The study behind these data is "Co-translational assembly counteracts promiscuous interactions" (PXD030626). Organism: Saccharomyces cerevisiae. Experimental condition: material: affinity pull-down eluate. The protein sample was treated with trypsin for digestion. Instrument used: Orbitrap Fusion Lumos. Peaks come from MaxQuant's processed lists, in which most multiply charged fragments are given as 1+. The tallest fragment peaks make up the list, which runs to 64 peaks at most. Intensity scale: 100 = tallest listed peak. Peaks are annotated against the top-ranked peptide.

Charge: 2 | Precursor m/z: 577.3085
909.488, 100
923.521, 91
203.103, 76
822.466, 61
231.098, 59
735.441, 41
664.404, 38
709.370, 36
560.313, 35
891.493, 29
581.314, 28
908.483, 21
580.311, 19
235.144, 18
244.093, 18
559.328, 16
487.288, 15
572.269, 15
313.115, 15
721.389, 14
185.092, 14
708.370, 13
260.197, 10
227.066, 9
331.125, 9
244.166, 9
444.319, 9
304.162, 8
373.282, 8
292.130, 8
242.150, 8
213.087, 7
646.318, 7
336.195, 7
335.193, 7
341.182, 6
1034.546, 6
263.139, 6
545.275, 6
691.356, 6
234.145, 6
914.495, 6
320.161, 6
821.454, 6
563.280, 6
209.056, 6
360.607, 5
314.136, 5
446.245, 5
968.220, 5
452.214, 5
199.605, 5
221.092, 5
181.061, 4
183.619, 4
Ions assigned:
| m/z | ion |
|---|---|
| 923.521 | y9 |
| 203.103 | a2 |
| 822.466 | y8 |
| 231.098 | b2 |
| 735.441 | y7 |
| 664.404 | y6 |
| 260.197 | y2 |
| 444.319 | y4 |
| 373.282 | y3 |
| 292.130 | int. AGY |
| 213.087 | b2-H2O |
| 1034.546 | y10-H2O |
| 314.136 | b3-H2O |
| 221.092 | int. GY |
Top hit: TETSAGYALLK
Confidence in the match: almost certain
Elemental formula: C51H84N12O18; Calculated mass: 1152.6027 Da; Backbone bonds with an ion: 7 of 10; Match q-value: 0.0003; Taxon: Saccharomyces cerevisiae; Measured neutral mass: 1152.602 Da; Specificity: one end was not made by the enzyme